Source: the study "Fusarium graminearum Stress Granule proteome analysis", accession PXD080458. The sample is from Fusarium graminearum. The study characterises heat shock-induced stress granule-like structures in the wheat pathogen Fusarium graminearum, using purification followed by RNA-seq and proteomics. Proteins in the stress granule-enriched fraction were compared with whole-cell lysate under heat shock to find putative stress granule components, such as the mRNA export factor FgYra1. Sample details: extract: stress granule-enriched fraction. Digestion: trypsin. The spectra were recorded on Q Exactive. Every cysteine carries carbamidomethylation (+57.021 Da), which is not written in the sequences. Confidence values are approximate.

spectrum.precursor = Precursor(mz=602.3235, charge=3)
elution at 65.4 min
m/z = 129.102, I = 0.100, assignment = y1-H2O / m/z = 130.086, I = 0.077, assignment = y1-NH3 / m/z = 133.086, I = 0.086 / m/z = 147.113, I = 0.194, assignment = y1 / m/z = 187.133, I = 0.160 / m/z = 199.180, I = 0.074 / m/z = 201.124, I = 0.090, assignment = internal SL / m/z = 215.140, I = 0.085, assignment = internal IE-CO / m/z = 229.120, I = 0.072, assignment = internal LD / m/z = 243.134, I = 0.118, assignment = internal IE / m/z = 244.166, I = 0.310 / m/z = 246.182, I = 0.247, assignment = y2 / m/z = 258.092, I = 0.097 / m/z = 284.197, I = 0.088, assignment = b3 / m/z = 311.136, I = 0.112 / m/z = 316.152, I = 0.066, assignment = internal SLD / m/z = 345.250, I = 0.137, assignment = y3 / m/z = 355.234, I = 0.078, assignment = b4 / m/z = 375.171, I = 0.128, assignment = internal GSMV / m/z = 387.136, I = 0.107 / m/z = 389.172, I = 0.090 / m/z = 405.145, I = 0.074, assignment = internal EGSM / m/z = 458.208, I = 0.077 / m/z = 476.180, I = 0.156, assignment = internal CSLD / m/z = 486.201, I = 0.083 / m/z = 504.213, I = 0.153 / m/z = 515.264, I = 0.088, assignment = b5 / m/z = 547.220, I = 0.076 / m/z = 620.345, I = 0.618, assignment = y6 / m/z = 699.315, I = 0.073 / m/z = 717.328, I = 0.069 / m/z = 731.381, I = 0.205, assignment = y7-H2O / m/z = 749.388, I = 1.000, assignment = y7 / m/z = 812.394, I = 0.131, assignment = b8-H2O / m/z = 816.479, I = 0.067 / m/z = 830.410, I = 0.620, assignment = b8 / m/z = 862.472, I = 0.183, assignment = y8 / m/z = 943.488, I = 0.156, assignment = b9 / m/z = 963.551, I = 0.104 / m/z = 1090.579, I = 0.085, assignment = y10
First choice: LGIACSLDLIEGSMVVK
Estimated confidence: 99%
Theoretical neutral mass: 1803.9474 Da | Precursor mass error: +0.7 ppm | Cleavages seen: 11 of 16 | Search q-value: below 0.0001 | Taxon: Gibberella zeae | Observed mass: 1803.949 Da | Order not fixed by the main ion series: L1-I3, S6-L7, G12-M14